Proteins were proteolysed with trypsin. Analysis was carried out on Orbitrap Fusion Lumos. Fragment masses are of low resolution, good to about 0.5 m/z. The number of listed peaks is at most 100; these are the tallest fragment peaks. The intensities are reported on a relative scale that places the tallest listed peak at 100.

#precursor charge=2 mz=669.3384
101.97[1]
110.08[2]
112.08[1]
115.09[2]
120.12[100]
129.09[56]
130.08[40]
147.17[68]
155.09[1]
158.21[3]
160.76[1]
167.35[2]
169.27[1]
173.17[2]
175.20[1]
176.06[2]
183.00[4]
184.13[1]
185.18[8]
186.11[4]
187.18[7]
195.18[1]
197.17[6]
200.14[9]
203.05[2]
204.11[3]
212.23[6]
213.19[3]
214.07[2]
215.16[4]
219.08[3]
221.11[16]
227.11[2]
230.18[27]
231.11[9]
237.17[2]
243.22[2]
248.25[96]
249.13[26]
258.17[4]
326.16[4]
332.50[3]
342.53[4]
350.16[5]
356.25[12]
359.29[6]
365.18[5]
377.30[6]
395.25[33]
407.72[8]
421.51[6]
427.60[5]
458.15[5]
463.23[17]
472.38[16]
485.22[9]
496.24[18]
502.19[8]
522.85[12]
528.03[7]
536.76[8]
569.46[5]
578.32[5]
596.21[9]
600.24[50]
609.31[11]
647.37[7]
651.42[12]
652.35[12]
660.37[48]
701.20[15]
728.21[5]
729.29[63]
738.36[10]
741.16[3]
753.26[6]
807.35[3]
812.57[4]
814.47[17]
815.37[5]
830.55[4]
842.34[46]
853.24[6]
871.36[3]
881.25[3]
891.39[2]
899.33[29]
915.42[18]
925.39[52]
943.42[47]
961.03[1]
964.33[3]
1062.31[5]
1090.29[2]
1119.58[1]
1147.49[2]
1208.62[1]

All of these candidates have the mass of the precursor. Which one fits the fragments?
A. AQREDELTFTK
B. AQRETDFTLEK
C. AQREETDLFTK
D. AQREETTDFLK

(A)
b and y ions matched: 21 for A, 10 for B, 14 for C and 9 for D.

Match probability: 0.99
Assignments:
120.12	Imm-F
129.09	y1-H2O
147.17	y1
183.00	b2-NH3
200.14	b2
230.18	y2-H2O
248.25	y2
356.25	b3
395.25	y3
472.38	b8^2
485.22	b4
496.24	y4
596.21	b10^2
600.24	b5
609.31	y5
660.37	parent-H2O^2
729.29	b6
738.36	y6
842.34	b7
915.42	a8
925.39	b8-H2O
943.42	b8